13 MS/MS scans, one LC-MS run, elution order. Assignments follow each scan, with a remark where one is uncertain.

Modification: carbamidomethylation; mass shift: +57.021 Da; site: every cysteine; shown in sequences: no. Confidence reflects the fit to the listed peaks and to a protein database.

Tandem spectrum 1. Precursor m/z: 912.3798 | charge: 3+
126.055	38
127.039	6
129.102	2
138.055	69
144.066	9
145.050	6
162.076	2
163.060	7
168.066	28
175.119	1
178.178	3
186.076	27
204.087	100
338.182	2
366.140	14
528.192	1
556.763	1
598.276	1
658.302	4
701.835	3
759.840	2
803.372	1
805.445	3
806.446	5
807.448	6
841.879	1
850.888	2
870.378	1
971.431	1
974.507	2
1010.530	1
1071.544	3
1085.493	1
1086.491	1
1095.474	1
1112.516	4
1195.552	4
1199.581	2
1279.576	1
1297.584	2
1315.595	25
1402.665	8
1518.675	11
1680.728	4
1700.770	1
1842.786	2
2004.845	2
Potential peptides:
#1 KNASNMEYR plus an N-glycan near 1623 Da; its composition is open (confidence 90%)
Fragment annotation: 138.055 [HexNAc fragment oxonium], 144.066 [HexNAc fragment oxonium], 168.066 [HexNAc-2H2O oxonium], 175.119 [y1], 186.076 [HexNAc-H2O oxonium], 204.087 [HexNAc oxonium], 338.182 [y2], 366.140 [HexHexNAc oxonium], 528.192 [Hex2HexNAc oxonium], 556.763 [Y0^2], 598.276 [y4], 658.302 [Y1^2], 759.840 [Y2^2], 870.378 [y7], 1112.516 [Y0], 1315.595 [Y1], 1518.675 [Y2], 1680.728 [Y3], 1842.786 [Y4], 2004.845 [Y5]

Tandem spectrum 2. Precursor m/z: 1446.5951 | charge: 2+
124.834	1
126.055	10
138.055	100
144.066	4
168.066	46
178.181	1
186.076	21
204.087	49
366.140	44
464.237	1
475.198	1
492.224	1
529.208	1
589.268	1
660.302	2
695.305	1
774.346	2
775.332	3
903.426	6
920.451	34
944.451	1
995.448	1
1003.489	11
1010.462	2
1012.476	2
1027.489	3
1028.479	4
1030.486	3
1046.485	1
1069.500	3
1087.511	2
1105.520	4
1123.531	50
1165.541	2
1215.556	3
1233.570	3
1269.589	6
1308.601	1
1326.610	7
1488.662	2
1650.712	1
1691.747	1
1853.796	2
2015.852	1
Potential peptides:
#1 LSVECAN[Glycan:HexNAc5Hex5Fuc1]K (confidence 90%)
Fragment annotation: 138.055 [HexNAc fragment oxonium], 144.066 [HexNAc fragment oxonium], 168.066 [HexNAc-2H2O oxonium], 186.076 [HexNAc-H2O oxonium], 204.087 [HexNAc oxonium], 366.140 [HexHexNAc oxonium], 475.198 [y4-NH3], 492.224 [y4], 589.268 [b5], 660.302 [b6], 774.346 [b7], 920.451 [Y0], 1123.531 [Y1], 1269.589 [Y1+Fuc], 1326.610 [Y2], 1488.662 [Y3], 1650.712 [Y4]

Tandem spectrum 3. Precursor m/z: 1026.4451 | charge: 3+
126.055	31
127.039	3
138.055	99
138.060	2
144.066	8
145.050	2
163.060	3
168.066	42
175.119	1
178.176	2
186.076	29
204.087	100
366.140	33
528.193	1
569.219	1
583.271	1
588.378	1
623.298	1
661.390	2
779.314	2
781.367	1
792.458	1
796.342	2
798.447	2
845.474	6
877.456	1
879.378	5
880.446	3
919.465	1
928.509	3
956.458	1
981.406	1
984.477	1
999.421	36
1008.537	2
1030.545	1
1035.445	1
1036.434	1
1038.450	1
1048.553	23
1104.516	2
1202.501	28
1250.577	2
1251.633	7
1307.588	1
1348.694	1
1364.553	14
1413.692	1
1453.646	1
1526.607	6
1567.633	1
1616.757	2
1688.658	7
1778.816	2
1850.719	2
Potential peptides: none found

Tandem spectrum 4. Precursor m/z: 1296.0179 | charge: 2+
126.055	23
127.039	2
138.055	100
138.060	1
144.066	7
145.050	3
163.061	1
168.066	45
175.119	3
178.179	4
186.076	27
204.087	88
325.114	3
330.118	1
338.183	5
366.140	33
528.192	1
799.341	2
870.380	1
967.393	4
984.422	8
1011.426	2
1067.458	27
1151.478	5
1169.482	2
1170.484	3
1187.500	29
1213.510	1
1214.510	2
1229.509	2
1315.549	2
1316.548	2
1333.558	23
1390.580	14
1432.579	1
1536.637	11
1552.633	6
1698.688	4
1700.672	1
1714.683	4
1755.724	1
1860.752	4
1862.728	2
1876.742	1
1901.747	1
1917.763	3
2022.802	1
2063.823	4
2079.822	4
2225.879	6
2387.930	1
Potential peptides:
#1 NASNMEYR plus an N-glycan near 1607 Da; its composition is open (confidence 90%)
Fragment annotation: 138.055 [HexNAc fragment oxonium], 144.066 [HexNAc fragment oxonium], 168.066 [HexNAc-2H2O oxonium], 175.119 [y1], 186.076 [HexNAc-H2O oxonium], 204.087 [HexNAc oxonium], 338.183 [y2], 366.140 [HexHexNAc oxonium], 528.192 [Hex2HexNAc oxonium], 799.341 [y6], 870.380 [y7], 984.422 [Y0], 1187.500 [Y1], 1333.558 [Y1+Fuc], 1390.580 [Y2], 1536.637 [Y2+Fuc], 1552.633 [Y3], 1714.683 [Y4], 1876.742 [Y5]

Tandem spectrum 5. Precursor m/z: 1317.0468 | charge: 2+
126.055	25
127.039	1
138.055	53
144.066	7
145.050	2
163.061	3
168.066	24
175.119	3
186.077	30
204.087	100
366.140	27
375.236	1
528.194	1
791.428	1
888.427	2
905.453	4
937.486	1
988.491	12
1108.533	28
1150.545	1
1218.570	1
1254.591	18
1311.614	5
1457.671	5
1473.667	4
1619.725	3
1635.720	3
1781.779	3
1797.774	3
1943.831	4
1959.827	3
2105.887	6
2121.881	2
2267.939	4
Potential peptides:
#1 AMDNVTVR carrying about 1728 Da of N-glycan of unsettled composition (confidence 90%)
Fragment annotation: 138.055 [HexNAc fragment oxonium], 144.066 [HexNAc fragment oxonium], 168.066 [HexNAc-2H2O oxonium], 175.119 [y1], 186.077 [HexNAc-H2O oxonium], 204.087 [HexNAc oxonium], 366.140 [HexHexNAc oxonium], 375.236 [y3], 528.194 [Hex2HexNAc oxonium], 905.453 [Y0], 1108.533 [Y1], 1254.591 [Y1+Fuc], 1311.614 [Y2], 1457.671 [Y2+Fuc], 1473.667 [Y3], 1635.720 [Y4], 1797.774 [Y5]

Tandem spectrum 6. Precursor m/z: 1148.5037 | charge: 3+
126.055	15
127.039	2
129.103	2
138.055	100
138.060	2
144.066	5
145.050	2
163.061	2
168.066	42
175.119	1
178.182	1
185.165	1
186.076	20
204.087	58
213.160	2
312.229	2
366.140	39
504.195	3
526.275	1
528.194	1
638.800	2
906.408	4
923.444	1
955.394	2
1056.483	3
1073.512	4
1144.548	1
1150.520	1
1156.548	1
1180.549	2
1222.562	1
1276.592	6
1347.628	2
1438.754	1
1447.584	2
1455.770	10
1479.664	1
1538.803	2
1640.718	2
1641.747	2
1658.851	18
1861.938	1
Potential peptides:
#1 VLVAPPSEEAN[Glycan:HexNAc5Hex6]TTK (confidence 90%)
Fragment annotation: 129.103 [y1-H2O], 138.055 [HexNAc fragment oxonium], 144.066 [HexNAc fragment oxonium], 168.066 [HexNAc-2H2O oxonium], 185.165 [a2], 186.076 [HexNAc-H2O oxonium], 204.087 [HexNAc oxonium], 213.160 [b2], 312.229 [b3], 366.140 [HexHexNAc oxonium], 528.194 [Hex2HexNAc oxonium], 1056.483 [y10-NH3], 1073.512 [y10], 1144.548 [y11], 1455.770 [Y0], 1658.851 [Y1], 1861.938 [Y2]

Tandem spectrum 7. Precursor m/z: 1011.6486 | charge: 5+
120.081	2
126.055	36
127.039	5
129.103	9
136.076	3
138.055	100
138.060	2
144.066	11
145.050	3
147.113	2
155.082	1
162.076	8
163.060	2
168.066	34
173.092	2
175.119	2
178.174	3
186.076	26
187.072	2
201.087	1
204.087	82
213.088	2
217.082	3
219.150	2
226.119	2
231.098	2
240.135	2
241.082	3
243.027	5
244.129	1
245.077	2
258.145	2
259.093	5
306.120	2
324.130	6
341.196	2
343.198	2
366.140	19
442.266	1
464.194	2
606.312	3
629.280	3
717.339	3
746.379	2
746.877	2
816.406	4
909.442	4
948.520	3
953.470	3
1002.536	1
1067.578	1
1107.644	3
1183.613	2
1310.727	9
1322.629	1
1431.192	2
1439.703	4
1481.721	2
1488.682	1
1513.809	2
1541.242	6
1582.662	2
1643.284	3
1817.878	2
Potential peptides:
#1 VFFGEHVHGATINFTMENQIHQHGK with an N-glycan of about 2175 Da, composition not settled, taking the precursor as the M+1 isotope peak (confidence 90%)
Fragment annotation: 120.081 [imm(F)], 129.103 [y1-H2O], 138.055 [HexNAc fragment oxonium], 144.066 [HexNAc fragment oxonium], 147.113 [y1], 155.082 [internal-AT-H2O], 168.066 [HexNAc-2H2O oxonium], 173.092 [internal-AT], 186.076 [HexNAc-H2O oxonium], 187.072 [internal-GE], 204.087 [HexNAc oxonium], 219.150 [a2], 306.120 [internal-GEH-H2O], 324.130 [internal-GEH], 341.196 [y3], 343.198 [internal-GATI], 366.140 [HexHexNAc oxonium], 606.312 [y5], 717.339 [b6], 816.406 [b7], 953.470 [b8], 1322.629 [y11], 1439.703 [Y0^2], 1541.242 [Y1^2]

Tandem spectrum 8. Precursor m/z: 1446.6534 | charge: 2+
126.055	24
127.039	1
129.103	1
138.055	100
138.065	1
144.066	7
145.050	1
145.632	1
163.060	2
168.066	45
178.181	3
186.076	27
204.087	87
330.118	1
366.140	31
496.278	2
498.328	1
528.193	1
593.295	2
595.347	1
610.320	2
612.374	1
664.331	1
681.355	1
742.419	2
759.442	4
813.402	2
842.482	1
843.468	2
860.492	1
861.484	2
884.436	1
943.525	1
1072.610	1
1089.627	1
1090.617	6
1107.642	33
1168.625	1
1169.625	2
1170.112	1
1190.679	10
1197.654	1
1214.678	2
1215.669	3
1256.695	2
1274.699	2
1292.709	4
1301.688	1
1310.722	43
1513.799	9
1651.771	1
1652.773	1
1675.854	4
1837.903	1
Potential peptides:
#1 VLTLANFTTK plus an N-glycan near 1785 Da; its composition is open (confidence 90%)
Fragment annotation: 129.103 [y1-H2O], 138.055 [HexNAc fragment oxonium], 144.066 [HexNAc fragment oxonium], 168.066 [HexNAc-2H2O oxonium], 186.076 [HexNAc-H2O oxonium], 204.087 [HexNAc oxonium], 366.140 [HexHexNAc oxonium], 496.278 [y4], 498.328 [b5], 528.193 [Hex2HexNAc oxonium], 593.295 [y5-NH3], 595.347 [b6-NH3], 610.320 [y5], 612.374 [b6], 664.331 [y6-NH3], 681.355 [y6], 742.419 [b7-NH3], 759.442 [b7], 842.482 [b8-H2O], 843.468 [b8-NH3], 860.492 [b8], 943.525 [b9-H2O], 1107.642 [Y0], 1310.722 [Y1], 1513.799 [Y2], 1675.854 [Y3], 1837.903 [Y4]

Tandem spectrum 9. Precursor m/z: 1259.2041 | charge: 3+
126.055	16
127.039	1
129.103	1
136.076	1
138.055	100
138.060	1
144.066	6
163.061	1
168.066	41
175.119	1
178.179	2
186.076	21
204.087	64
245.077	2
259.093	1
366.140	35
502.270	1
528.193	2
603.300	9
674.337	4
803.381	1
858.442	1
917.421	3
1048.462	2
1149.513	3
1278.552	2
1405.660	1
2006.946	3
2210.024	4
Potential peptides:
#1 AVISMLNETMNEAPEETK carrying about 1769 Da of N-glycan of unsettled composition (confidence 90%)
Fragment annotation: 129.103 [y1-H2O], 138.055 [HexNAc fragment oxonium], 144.066 [HexNAc fragment oxonium], 168.066 [HexNAc-2H2O oxonium], 186.076 [HexNAc-H2O oxonium], 204.087 [HexNAc oxonium], 259.093 [internal-EE], 366.140 [HexHexNAc oxonium], 502.270 [b5], 528.193 [Hex2HexNAc oxonium], 603.300 [y5], 674.337 [y6], 803.381 [y7], 858.442 [b8], 917.421 [y8], 1048.462 [y9], 1149.513 [y10], 1278.552 [y11], 2006.946 [Y0], 2210.024 [Y1]

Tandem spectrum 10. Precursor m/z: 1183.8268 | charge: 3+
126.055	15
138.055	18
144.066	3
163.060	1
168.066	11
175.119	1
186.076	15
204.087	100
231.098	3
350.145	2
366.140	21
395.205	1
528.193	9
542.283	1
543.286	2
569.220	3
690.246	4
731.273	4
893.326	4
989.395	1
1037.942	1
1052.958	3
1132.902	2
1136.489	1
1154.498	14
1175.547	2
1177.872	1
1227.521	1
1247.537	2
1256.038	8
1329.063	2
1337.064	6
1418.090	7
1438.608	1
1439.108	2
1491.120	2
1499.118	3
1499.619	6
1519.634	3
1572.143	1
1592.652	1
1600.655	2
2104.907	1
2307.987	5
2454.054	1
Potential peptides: no confident match

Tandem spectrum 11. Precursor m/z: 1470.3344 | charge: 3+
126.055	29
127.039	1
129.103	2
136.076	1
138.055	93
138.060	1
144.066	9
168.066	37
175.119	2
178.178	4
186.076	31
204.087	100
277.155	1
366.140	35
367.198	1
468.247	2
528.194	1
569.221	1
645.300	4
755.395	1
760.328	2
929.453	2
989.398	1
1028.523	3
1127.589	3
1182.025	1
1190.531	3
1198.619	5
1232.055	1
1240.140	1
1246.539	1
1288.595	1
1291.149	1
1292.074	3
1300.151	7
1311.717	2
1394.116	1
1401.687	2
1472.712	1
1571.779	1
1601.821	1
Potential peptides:
#1 YIITWDHVVALSNESTVTGYK with an N-glycan of about 2013 Da, composition not settled (confidence 90%)
Fragment annotation: 129.103 [y1-H2O], 136.076 [imm(Y)], 138.055 [HexNAc fragment oxonium], 144.066 [HexNAc fragment oxonium], 168.066 [HexNAc-2H2O oxonium], 186.076 [HexNAc-H2O oxonium], 204.087 [HexNAc oxonium], 277.155 [b2], 366.140 [HexHexNAc oxonium], 367.198 [y3], 468.247 [y4], 528.194 [Hex2HexNAc oxonium], 755.395 [y7], 929.453 [b7], 1028.523 [b8], 1127.589 [b9], 1198.619 [b10], 1300.151 [Y1^2], 1311.717 [b11], 1401.687 [Y2^2]

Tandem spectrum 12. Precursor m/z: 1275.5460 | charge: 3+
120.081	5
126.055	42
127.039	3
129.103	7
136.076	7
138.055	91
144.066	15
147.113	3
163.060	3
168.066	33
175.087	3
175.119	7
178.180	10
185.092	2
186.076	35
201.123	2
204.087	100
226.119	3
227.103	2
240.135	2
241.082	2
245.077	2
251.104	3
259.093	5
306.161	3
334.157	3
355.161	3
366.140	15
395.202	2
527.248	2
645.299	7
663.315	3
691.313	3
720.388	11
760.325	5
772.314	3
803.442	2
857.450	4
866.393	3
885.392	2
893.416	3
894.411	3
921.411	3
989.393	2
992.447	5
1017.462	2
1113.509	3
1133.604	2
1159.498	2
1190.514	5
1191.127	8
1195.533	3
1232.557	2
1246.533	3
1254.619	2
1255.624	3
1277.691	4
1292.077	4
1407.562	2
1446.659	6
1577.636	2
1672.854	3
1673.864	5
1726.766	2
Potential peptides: no reliable match

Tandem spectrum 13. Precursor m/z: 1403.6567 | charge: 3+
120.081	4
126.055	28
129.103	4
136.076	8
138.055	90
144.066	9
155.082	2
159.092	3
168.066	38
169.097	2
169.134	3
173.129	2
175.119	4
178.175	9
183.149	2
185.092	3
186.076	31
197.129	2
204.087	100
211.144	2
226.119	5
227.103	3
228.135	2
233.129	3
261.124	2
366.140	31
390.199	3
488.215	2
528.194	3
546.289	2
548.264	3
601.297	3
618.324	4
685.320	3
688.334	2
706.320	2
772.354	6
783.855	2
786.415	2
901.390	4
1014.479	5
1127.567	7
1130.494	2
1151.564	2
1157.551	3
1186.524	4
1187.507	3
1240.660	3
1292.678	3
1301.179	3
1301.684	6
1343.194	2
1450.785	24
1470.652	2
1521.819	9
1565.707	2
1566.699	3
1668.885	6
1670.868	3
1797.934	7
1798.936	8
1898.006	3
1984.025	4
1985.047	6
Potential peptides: no reliable match

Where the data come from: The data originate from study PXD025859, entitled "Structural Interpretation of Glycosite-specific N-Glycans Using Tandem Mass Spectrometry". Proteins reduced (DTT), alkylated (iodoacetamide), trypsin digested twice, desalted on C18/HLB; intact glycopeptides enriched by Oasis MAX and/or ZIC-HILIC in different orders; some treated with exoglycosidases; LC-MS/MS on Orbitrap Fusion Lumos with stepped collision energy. Conditions of this sample: organism: Mus musculus; material: brain; treatment: sialidase. Proteins were digested with trypsin. Spectra were acquired by HCD fragmentation; the instrument was Orbitrap Fusion Lumos.